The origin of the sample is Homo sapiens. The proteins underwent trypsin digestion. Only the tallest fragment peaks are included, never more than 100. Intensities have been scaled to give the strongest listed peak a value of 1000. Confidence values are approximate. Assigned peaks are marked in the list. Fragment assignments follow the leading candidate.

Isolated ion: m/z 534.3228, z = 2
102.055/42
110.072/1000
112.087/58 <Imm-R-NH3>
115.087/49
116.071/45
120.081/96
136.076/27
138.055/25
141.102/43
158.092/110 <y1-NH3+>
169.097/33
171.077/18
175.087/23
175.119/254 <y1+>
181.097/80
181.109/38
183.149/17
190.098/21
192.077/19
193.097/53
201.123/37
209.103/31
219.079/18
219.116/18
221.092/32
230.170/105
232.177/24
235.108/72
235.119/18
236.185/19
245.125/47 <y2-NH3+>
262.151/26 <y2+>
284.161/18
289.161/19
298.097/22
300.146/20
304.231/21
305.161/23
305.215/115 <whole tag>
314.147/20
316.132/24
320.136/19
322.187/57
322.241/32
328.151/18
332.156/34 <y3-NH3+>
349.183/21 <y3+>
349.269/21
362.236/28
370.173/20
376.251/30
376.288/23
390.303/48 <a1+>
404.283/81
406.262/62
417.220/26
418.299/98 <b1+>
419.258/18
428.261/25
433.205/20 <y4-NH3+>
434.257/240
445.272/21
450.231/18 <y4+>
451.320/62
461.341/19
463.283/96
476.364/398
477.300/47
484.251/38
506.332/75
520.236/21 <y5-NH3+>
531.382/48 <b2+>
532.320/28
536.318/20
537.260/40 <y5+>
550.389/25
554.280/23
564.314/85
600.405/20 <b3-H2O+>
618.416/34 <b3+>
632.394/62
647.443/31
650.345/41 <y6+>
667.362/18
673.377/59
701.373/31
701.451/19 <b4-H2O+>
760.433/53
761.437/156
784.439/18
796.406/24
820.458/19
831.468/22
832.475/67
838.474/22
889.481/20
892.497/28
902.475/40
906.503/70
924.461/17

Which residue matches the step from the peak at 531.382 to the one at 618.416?
Subtraction gives 87.034, which matches the residue mass of serine (S) (87.032).

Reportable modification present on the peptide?
Yes. The peptide carries the following: a TMTpro tag on the N-terminus.

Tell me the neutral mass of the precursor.
(m/z − 1.00728) × 2 = 1066.631 Da.

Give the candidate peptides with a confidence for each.
(+304.21)-IISTSSR
Reliability: very high, 99%
Alternatives: none in contention

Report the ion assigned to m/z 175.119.
m/z 175.119 is y1+: the last residue (R), charge 1+.